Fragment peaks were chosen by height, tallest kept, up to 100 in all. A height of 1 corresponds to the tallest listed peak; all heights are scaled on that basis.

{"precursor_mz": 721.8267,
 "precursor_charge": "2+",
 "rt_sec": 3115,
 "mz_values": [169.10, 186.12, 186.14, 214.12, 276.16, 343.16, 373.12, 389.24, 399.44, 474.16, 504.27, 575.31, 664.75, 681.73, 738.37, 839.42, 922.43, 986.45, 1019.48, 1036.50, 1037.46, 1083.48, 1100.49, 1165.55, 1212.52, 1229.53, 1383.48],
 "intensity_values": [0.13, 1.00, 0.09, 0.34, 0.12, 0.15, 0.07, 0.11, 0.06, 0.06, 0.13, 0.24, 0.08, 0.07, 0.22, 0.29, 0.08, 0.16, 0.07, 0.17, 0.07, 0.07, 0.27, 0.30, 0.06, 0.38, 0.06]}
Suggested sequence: NVENM[Oxidation]TYADIEK (99%)
PTMs: oxidation on M5; Chemical formula: C60H95N15O24S; Monoisotopic mass: 1441.6395 Da; Precursor mass error: -0.5 ppm; Cleavages seen: 9 of 11; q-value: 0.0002; Measured neutral mass: 1441.639 Da; Residues whose order the peaks leave open: N1-V2, E11-K12
Fragment assignments: y2 at 276.16; y3 at 389.24; y4 at 504.27; y5 at 575.31; y6 at 738.37; y7 at 839.42; y8 at 986.45; y9 at 1100.49; y10 at 1229.53; b2 at 214.12; b3 at 343.16; y9-CH4SO at 1036.50; y9-NH3 at 1083.48; y10-CH4SO at 1165.55; y10-NH3 at 1212.52; a2 at 186.12

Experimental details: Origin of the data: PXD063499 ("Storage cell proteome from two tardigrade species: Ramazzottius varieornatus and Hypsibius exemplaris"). Species in the dataset: Ramazzottius varieornatus and Hypsibius exemplaris. Proteins were proteolysed with trypsin. Instrument = Orbitrap Exploris 480; fragmentation = HCD.